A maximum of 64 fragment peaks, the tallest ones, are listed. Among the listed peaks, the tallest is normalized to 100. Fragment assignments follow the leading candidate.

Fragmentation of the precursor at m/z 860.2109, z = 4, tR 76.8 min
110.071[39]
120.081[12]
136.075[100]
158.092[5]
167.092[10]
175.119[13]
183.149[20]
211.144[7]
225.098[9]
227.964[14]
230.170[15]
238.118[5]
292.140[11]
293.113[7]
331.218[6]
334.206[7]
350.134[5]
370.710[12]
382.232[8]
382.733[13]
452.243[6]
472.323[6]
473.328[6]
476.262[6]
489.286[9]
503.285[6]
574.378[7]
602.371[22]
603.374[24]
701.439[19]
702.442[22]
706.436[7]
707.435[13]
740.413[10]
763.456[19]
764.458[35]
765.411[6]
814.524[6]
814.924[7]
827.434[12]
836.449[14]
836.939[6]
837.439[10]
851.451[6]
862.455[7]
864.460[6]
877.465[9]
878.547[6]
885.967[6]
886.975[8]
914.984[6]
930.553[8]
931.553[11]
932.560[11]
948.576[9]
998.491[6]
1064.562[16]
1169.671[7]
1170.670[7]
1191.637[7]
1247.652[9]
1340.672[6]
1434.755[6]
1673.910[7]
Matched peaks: immonium Y (136.075), immonium H (110.071), b4 (602.371), y6 (763.456), b5 (701.439), intact tag (230.170), y1 (175.119), b3 (489.286), y6 2+ (382.232), y8-NH3 (930.553), a4 (574.378), b6 (814.524), int ALPH[Carbamidomethyl] (476.262), b1 (331.218), y4 (472.323), int YEG (350.134), y1-NH3 (158.092)
First choice: [TMT6plex]-TTGIVLDSGDGVSHTVPIYEGYALPH[Carbamidomethyl]AILR (40%)

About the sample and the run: Sample source (organism): Drosophila melanogaster. Sample conditions: material: embryos; time: 18-24 h after egg laying; extract: anti-HA immunoprecipitation; mixed conditions: BRWD3-HA IP and Oregon-R control IP, 3 replicates each. Protease for the digest: trypsin. Tandem mass spectra were obtained on Orbitrap Fusion by means of HCD fragmentation.